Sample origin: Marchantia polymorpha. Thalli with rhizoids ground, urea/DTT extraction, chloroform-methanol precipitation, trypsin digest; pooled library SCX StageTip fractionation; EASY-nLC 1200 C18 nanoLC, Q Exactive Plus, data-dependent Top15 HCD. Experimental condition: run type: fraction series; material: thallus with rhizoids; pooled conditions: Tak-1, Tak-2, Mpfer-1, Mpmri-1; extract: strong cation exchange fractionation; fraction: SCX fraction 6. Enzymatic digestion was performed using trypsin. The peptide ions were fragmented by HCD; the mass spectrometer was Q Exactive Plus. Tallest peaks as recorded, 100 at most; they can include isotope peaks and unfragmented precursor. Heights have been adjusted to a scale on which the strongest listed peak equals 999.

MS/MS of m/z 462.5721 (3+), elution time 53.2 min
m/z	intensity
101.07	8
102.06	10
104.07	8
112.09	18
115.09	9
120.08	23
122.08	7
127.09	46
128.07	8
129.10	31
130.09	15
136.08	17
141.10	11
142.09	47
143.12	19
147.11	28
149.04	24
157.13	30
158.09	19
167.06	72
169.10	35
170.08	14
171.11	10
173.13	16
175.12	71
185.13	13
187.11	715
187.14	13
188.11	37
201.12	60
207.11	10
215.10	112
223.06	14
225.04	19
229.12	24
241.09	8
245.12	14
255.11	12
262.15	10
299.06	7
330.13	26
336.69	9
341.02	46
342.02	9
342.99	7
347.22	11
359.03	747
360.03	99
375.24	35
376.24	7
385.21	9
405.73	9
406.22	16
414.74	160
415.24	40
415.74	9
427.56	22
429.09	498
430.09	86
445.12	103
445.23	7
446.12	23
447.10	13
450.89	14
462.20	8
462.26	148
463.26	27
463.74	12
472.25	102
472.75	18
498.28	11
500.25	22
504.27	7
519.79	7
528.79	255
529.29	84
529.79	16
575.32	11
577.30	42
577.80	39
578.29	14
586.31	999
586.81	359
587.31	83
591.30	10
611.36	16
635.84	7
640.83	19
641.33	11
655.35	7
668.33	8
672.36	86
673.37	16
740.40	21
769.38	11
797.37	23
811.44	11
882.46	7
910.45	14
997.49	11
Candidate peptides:
1. DVDLDRPAELSR (secure, 99%)
Chemical formula: C57H96N18O22; Precursor mass error: -0.1 ppm; Intensity explained: 58%; Bond coverage: 11 of 11; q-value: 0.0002; Source protein: Casein kinase substrate phosphoprotein PP28 domain-containing protein (AXG93_4012s1310, A0A176VJY9); Position in protein: 89-100; Neutral mass: 1384.694 Da; Residues the ladder does not order: none
Interpreted peaks: 102.06 imm E, 112.09 imm R-NH3, 141.10 PA-CO internal, 158.09 y1-NH3, 169.10 PA internal, 173.13 LS-CO internal, 175.12 y1, 187.11 a2, 188.11 a2 M+1, 201.12 LS internal, 215.10 b2, 229.12 DL internal, 245.12 y2-NH3, 262.15 y2, 330.13 b3, 336.69 y6^2, 375.24 y3, 376.24 y3 M+1, 405.73 y7-H2O^2, 406.22 y7-NH3^2, 414.74 y7^2, 415.24 y7^2 M+1, 415.74 y7^2 M+2, 472.25 y8^2, 472.75 y8^2 M+1, 500.25 DLDR internal, 504.27 y4, 519.79 y9-H2O^2, 528.79 y9^2, 529.29 y9^2 M+1, 529.79 y9^2 M+2, 575.32 y5, 577.30 y10-H2O^2, 586.31 y10^2, 586.81 y10^2 M+1, 587.31 y10^2 M+2, 635.84 y11^2, 672.36 y6, 673.37 y6 M+1, 811.44 y7-NH3